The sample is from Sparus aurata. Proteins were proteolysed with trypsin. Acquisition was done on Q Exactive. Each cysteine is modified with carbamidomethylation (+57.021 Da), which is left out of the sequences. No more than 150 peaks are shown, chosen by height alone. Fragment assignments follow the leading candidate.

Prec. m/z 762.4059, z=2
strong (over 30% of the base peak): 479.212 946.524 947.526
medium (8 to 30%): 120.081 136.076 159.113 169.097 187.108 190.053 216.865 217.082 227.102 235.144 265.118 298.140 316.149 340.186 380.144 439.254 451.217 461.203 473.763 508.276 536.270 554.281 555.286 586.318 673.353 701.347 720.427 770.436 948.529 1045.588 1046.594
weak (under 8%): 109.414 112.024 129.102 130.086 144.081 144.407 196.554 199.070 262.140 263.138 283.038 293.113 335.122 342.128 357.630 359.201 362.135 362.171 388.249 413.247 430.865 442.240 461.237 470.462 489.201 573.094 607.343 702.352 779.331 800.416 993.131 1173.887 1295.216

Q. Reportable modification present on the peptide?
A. The answer is no.

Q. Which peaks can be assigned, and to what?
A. 508.276 y4+, 607.343 y5+ +V, 720.427 y6+ +I, 946.524 y8+ +PE, 473.763 y8++, 1045.588 y9+ +V, 187.108 b2+ +VS, 316.149 b3+ +E, 479.212 b4+ +Y, 129.102 y1-H2O+, 130.086 y1-NH3+, 169.097 b2-H2O+, 298.140 b3-H2O+, 461.203 b4-H2O+, 159.113 a2+, 451.217 a4+, 199.070 int. SE-H2O, 217.082 int. SE, 227.102 int. PE, 235.144 int. YV-CO, 263.138 int. YV, 265.118 int. EY-CO, 293.113 int. EY, 340.186 int. PEI, 362.135 int. SEY-H2O, 362.171 int. VDF, 380.144 int. SEY, 439.254 int. VPEI, 461.237 int. VDFV, 554.281 int. PEIVD, 701.347 int. PEIVDF, 120.081 imm. F, 136.076 imm. Y, 555.286 int. PEIVD isotope, 702.352 int. PEIVDF isotope, 947.526 y8+ isotope, 948.529 y8+ 2nd isotope, 1046.594 y9+ isotope

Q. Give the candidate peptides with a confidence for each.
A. VSEYVPEIVDFVK [99%]

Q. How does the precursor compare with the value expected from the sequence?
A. The theoretical value, m/z 762.4032, yields a relative error of +3.5 ppm.

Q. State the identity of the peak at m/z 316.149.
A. m/z 316.149 corresponds to b3+, i.e. the first 3 residues (VSE), charge 1+.

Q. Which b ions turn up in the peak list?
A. b2, b3 and b4.